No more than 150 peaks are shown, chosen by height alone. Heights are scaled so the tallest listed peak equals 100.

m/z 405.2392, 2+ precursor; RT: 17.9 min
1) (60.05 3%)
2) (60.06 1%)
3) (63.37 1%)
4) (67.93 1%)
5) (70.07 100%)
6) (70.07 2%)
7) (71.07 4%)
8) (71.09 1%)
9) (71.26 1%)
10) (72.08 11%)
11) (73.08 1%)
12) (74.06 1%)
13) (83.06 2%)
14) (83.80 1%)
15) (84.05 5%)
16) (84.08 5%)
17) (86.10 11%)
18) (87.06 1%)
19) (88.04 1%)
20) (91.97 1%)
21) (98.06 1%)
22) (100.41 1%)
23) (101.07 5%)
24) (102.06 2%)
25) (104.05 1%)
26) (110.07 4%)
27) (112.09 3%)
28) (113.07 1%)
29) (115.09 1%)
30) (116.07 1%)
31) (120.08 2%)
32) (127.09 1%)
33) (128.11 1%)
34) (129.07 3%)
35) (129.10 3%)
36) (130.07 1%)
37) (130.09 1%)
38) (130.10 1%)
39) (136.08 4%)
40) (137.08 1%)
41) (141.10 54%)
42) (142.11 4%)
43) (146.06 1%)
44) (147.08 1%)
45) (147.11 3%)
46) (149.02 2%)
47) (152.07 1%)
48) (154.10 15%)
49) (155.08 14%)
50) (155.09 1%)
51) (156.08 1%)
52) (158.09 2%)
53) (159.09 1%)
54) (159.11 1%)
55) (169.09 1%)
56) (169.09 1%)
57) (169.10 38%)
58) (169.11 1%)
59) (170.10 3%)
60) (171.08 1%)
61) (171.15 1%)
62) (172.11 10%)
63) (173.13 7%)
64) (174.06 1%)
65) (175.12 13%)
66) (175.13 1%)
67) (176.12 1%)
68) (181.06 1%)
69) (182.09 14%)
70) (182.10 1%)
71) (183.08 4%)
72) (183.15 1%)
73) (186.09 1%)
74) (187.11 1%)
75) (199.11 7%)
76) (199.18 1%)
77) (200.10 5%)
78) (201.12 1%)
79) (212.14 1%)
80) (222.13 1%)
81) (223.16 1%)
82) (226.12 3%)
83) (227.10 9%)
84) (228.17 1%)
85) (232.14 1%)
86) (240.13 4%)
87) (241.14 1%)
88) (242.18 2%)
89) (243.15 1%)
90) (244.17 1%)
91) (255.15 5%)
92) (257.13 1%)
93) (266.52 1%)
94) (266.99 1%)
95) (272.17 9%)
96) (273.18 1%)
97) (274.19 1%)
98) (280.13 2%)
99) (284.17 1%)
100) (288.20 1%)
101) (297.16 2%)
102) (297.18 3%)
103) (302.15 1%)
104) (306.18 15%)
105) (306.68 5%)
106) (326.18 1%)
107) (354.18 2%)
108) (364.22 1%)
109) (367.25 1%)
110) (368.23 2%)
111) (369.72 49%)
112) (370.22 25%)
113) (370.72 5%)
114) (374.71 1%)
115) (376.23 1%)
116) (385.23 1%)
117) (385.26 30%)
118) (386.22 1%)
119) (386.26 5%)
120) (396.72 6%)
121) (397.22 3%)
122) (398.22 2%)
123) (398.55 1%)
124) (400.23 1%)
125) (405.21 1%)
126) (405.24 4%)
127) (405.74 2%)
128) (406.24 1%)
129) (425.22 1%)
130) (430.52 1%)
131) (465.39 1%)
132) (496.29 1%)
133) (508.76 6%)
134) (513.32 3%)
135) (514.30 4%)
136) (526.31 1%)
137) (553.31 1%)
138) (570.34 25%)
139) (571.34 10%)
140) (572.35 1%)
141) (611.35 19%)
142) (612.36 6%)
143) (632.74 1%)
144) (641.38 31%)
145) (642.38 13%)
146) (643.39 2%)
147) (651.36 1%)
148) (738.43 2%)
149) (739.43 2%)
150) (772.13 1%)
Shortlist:
1. APAGQLPR	secure, 99%
Modified residues: none
Error: +10.3 ppm
Matched intensity: 66%
Bond coverage: 7 of 7
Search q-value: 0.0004
Source protein: DNA replication licensing factor MCM3 (MCM3, P25205)
Position in protein: 208-215
Precursor neutral mass: 808.464 Da
Order not shown by the fragments: none
Interpreted peaks: imm P = 70.07; a2+ = 141.10; y7++ = 369.72; b2+ = 169.10; y6+ = 641.38; y3+ = 385.26; y7++ isotope = 370.22; y5+ = 570.34; y1+ = 175.12; y6+ isotope = 642.38; imm L/I = 86.10; y5+ isotope = 571.34; y2+ = 272.17; p-NH3++ = 396.72; y2-NH3+ = 255.15; imm Q-NH3 = 84.05; y3+ isotope = 386.26; imm Q = 101.07; y7++ 2nd isotope = 370.72; imm P isotope = 71.07; p++ = 405.24; b3+ = 240.13; a2+ isotope = 142.11; y4+ = 513.32; int. AG = 129.07; int. PAG = 226.12; b2+ isotope = 170.10; imm R-NH3 = 112.09; a5+ = 397.22; y1-NH3+ = 158.09; p++ isotope = 405.74; int. PAGQ = 354.18; y3-NH3+ = 368.23; y7+ = 738.43; b4+ = 297.16; y6+ 2nd isotope = 643.39; y4-NH3+ = 496.29; a3+ = 212.14; y2+ isotope = 273.18; b3-H2O+ = 222.13; int. AGQ = 257.13; y5+ 2nd isotope = 572.35; int. GQ = 186.09; b3+ isotope = 241.14; b5+ = 425.22; p++ 2nd isotope = 406.24; y1+ isotope = 176.12; y3-H2O+ = 367.25; y5-NH3+ = 553.31

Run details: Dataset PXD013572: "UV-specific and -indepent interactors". Species of origin: Homo sapiens. The sample: strain: U2OS Flp-In/T-REx; material: cells, chromatin-enriched fraction; treatment: UV-C irradiation; dose: 20 J/m2; time: 1 h after UV; medium: DMEM with 10% fetal bovine serum. Digestion of the proteins employed trypsin. The fragmentation method was HCD, and the measurements were made on Q Exactive.